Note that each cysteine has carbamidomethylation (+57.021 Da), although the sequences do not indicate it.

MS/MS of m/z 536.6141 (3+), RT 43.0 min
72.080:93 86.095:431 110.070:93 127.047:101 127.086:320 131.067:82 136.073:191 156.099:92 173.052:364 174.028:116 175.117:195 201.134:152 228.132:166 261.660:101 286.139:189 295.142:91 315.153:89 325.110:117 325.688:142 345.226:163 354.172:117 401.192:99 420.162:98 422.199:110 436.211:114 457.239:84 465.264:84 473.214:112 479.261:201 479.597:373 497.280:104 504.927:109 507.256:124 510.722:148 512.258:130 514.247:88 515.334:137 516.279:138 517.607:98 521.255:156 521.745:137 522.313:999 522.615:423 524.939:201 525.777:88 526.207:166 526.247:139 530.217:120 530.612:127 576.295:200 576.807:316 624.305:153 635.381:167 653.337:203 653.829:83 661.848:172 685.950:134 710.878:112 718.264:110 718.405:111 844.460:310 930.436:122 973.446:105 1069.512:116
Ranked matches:
1) GDLK[Carbamyl]TDHYLPIHR [probable, 90%]
Formula: C71H110N22O21
Theoretical neutral mass: 1606.8216 Da
Precursor mass error: -0.7 ppm
Intensity explained: 32%
Backbone bonds with an ion: 8 of 12
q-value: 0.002
Protein match: ATP synthase subunit beta (L484_025862, W9R2H6)
Protein positions: 180-192
Precursor neutral mass: 1606.820 Da
Residues the ladder does not order: D6-Y8, P10-H12
Assignments:
86.095	imm L/I
110.070	imm H
136.073	imm Y
175.117	y1
261.660	y4²⁺
286.139	b3
457.239	b4
479.261	y11³⁺
517.607	y12³⁺
522.313	y4
525.777	y8²⁺
530.612	precursor-H2O³⁺
576.295	y9²⁺
653.337	y10-NH3²⁺
661.848	y10²⁺
973.446	b8

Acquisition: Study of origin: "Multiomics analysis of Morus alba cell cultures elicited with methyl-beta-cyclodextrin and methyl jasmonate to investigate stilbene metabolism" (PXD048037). The sample material stems from Morus alba. Experimental condition: material: suspension culture cells; extract: total protein, phenol extraction, tryptic digest. Proteins were subjected to digestion with trypsin. The measurements used 6550 iFunnel Q-TOF LC/MS as the mass spectrometer and CID for fragmentation.